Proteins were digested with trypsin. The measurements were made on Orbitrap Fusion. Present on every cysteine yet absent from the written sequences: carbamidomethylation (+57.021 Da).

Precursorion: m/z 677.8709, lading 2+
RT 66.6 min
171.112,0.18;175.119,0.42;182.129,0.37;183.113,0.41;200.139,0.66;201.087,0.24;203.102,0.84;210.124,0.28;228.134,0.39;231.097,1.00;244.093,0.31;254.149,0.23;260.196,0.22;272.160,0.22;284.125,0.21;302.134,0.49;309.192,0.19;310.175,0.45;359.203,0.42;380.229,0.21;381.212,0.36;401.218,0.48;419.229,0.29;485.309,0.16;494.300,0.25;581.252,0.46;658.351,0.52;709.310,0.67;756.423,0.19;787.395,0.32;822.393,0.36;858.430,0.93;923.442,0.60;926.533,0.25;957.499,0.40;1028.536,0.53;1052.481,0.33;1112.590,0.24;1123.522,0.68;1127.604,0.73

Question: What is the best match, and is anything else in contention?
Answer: QVVAVAEGIEPSR
Match probability: 99%

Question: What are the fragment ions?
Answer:
y8 858.430
y11 1127.604
a2 200.139
y10 1028.536
y6 658.351
b3-NH3 310.175
y1 175.119
y3 359.203
y9 957.499
b2 228.134
b4-NH3 381.212
y7 787.395
b2-H2O 210.124
int. AE 201.087
b4-H2O 380.229
b3-H2O 309.192
int. VA 171.112
Probably co-isolated: TEAETIQSMGMR, charge 2, m/z 677.31; its peaks: b2 231.097, b3 302.134, y5 581.252, y6 709.310, y7 822.393, y8 923.442, y9 1052.481, y10 1123.522